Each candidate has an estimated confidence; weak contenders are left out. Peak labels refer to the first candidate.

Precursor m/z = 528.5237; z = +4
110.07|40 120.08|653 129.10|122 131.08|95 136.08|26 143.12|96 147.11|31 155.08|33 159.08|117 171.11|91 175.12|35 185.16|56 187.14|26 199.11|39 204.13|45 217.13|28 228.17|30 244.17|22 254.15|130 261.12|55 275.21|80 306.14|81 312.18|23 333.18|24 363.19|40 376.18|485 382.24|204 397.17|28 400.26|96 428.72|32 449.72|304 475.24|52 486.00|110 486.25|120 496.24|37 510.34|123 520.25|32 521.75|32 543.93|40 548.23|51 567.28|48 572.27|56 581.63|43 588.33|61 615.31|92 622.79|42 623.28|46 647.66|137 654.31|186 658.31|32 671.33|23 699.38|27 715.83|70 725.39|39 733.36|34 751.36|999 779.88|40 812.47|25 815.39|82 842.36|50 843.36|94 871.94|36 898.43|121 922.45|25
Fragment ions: 647.66 = y17^3 | 486.25 = y17^4 13C | 486.00 = y17^4 | 143.12 = a2 | 615.31 = y16^3 | 171.11 = b2 | 815.39 = y14^2 | 715.83 = y12^2 | 588.33 = y4 | 572.27 = y9^2 | 475.24 = y3 | 581.63 = y15^3 | 622.79 = y10^2 | 779.88 = y13^2 | 363.19 = y5^2 | 543.93 = y14^3 | 110.07 = imm H | 725.39 = y5 | 871.94 = y15^2 | 175.12 = y1 | 428.72 = y6^2 | 658.31 = y11^2 | 521.75 = y8^2 | 520.25 = y13^3 | 136.08 = imm Y | 922.45 = y16^2 | 671.33 = y18^3
Best candidate: VAPTIAKDATTGEMHLYHR - 99%
Formula: C92H147N27O28S
Theoretical neutral mass: 2110.0630 Da
Precursor mass error: +1.3 ppm
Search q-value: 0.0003
Organism: Cellulophaga lytica
Neutral mass: 2110.066 Da
Order not shown by the fragments: G12-E13, Y17-H18

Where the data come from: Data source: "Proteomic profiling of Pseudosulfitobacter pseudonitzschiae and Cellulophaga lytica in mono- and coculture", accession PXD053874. Species in the dataset: Cellulophaga lytica and Pseudosulfitobacter pseudonitzschiae. Experimental condition: material: cells from agar colonies; medium: RMAR agar (1.2% agar). Peptides were produced with trypsin as the protease. Precursors were fragmented using HCD; instrument: Orbitrap Exploris 480.